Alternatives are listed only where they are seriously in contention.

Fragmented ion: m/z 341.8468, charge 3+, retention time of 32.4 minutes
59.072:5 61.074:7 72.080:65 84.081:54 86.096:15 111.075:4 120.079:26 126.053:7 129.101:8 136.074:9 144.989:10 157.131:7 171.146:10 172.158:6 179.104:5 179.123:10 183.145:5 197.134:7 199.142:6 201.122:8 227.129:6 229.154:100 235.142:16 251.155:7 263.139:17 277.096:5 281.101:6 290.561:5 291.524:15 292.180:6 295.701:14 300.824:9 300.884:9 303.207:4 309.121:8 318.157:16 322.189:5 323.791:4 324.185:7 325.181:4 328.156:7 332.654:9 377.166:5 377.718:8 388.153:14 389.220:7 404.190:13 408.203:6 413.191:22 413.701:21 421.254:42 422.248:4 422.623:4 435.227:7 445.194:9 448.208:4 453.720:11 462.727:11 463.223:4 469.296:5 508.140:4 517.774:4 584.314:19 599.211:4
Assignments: no assignments
Candidate sequences: none found

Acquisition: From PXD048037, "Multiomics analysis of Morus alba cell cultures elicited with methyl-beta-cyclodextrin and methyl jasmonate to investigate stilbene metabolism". The sample was taken from Morus alba. Sample details: material: suspension culture cells; extract: total protein, phenol extraction, tryptic digest; treatment: control (unelicited); time: 24 h. The peptides come from proteins digested with trypsin. Mass spectrometer: 6550 iFunnel Q-TOF LC/MS. Fragmentation method: CID.